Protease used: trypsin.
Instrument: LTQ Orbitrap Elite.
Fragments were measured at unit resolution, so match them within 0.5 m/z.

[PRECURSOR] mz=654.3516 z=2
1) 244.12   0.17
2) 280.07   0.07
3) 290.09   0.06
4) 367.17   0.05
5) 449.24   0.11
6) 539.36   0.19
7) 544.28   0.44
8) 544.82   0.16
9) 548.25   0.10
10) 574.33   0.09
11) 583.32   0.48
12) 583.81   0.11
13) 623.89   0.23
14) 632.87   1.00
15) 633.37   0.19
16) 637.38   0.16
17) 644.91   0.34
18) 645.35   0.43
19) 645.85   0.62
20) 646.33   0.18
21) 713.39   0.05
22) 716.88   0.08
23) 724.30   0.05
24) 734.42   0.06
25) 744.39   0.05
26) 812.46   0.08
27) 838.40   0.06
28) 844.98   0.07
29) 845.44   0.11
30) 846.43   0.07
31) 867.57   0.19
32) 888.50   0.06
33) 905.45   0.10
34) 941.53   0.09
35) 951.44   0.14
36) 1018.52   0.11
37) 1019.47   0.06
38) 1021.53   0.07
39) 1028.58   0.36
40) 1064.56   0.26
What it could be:
1. (carb)-VHSEVENILPK | 80%
Neutral mass: 1306.689 Da
Explained peaks: 244.12 [y2] | 280.07 [b2] | 367.17 [b3] | 574.33 [y10-H2O++] | 583.32 [y10++] | 645.35 [p-H2O++] | 713.39 [y6] | 724.30 [b6] | 812.46 [y7] | 838.40 [b7] | 941.53 [y8] | 951.44 [b8] | 1028.58 [y9] | 1064.56 [b9]